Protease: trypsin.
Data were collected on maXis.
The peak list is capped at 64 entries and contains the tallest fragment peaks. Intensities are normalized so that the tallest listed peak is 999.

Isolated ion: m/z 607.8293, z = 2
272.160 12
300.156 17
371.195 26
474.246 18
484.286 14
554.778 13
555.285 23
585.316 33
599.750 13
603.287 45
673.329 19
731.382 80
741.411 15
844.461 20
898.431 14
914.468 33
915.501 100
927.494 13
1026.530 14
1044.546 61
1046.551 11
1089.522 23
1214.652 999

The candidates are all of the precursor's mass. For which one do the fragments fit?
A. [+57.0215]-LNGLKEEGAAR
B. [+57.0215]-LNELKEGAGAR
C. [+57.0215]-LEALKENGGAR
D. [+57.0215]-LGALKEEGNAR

Answer: C
b and y ions matched in the spectrum: 1 for A, 1 for B, 10 for C and 1 for D.

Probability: 85%
Marked peaks:
1214.652 parent
915.501 y9
731.382 y7
1044.546 y10
603.287 y6
371.195 b3
844.461 y8
474.246 y5
300.156 b2
741.411 b6
1026.530 y10-18
484.286 b4
272.160 a2